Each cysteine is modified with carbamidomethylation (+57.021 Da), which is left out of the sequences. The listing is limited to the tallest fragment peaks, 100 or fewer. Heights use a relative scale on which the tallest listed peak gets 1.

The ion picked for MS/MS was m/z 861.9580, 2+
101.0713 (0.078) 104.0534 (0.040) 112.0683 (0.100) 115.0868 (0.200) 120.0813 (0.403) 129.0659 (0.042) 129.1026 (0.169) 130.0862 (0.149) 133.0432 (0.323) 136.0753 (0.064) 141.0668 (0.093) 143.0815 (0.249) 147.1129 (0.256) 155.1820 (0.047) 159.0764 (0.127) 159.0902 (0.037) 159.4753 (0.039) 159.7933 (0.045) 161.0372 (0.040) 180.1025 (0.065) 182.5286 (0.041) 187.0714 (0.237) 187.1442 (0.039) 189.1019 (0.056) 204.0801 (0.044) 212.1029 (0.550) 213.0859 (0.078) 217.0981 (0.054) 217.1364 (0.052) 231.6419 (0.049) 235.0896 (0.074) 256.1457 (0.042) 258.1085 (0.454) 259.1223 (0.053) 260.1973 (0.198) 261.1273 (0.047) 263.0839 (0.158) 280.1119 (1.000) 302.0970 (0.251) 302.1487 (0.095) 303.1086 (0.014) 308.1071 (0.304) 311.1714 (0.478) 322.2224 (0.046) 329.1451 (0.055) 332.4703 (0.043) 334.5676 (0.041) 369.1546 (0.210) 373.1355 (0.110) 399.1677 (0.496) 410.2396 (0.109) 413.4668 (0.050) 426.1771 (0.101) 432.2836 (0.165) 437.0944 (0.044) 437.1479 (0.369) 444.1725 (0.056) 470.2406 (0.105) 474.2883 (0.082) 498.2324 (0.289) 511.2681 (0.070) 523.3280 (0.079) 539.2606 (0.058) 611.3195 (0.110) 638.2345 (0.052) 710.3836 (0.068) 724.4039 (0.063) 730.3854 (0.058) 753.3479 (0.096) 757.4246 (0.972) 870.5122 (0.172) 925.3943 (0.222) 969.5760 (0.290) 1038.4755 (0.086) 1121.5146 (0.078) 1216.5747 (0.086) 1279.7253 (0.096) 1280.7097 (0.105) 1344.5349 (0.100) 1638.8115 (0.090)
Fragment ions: y1+ (147.1129), y2+ (260.1973), y4+ (474.2883), y6+ (757.4246), y7+ (870.5122), y8+ (969.5760), b2+ (143.0815), b3+ (258.1085), b4+ (329.1451), b5+ (444.1725), y1-H2O+ (129.1026), y1-NH3+ (130.0862), y13-H2O++ (724.4039), a2+ (115.0868), DAD internal (302.0970), PNV internal (311.1714), ADAD internal (373.1355), PWD internal (399.1677), PNVV internal (410.2396), PWDV internal (498.2324), PWDVL internal (611.3195), imm(W) (159.0902)
Proposed peptide: AADADPNVVLPWDVLK
Confidence: near certain, 99%
Formula: C79H123N19O24
Theoretical neutral mass: 1721.8988 Da
Precursor mass error: +1.5 ppm
Share of listed intensity explained: 43%
Backbone bonds with an ion: 10 of 15
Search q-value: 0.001
Observed mass: 1721.901 Da
Residues whose order the peaks leave open: P6-V8, P11-W12, D13-V14

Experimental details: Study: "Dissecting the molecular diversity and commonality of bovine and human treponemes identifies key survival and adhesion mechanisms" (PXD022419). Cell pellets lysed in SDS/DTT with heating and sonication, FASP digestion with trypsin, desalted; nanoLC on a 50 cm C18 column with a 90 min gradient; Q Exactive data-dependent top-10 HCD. Conditions of this sample: organism: Treponema pedis; material: cell pellet. Digestion of the proteins employed trypsin. MS instrument: Q Exactive.